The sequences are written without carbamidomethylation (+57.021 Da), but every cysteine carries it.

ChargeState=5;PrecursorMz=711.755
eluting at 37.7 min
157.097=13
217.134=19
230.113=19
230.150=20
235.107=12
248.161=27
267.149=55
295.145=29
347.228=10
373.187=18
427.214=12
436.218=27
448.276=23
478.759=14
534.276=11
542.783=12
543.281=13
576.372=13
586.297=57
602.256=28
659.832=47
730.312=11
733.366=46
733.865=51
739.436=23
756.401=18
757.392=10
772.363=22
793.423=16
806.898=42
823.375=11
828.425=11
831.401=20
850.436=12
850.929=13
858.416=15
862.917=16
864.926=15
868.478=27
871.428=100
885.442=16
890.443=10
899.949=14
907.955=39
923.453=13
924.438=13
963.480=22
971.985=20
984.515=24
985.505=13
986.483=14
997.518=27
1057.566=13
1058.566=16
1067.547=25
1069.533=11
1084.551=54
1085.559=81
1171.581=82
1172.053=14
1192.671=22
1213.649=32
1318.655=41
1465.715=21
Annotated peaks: b2 157.10, a3 230.15, int(FS) 235.11, y2 248.16, int(FF-CO) 267.15, int(FF) 295.15, y3 347.23, int(PFQ) 373.19, b8-H2O++ 427.21, b8++ 436.22, y4 448.28, b10-H2O++ 534.28, y9++ 542.78, b10++ 543.28, y5 576.37, y10++ 586.30, int(PFQND) 602.26, y11++ 659.83, int(PFQNDQ) 730.31, y12++ 733.37, y12++ M+1 733.87, y6 739.44, b7 756.40, b14++ 793.42, y13++ 806.90, b15++ 850.44, y7 868.48, b8 871.43, b16++ 907.96, b17-NH3++ 963.48, b17++ 971.99, b9 984.52, y8 997.52, a10 1057.57, a10 M+1 1058.57, b10-H2O 1067.55, y9 1084.55, b10 1085.56, y10 1171.58, b11 1213.65, y11 1318.66, y12 1465.72
Potential peptides:
1. VGTRLNDDLTKPFQNDQFFFSSEEYKTVTK, confident
Molecular formula: C160H240N40O52; Matched intensity: 80%; Bond coverage: 21 of 29; Protein match: Hypothetical lipoprotein (Fjoh_0823, A5FLQ8); Protein positions: 178-207; Protein's organism: Flavobacterium johnsoniae; Precursor neutral mass: 3553.739 Da; Stretches of unproven order: V1-G2, T3-D7, P12-Q14, T29-K30

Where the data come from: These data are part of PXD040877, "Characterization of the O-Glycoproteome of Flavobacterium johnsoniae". Taxonomy: Flavobacterium johnsoniae UW101. The sample: strain: UW101; extract: SDS-PAGE gel bands, trypsin digest. Proteins were digested with trypsin. Instrument = Orbitrap Fusion Lumos.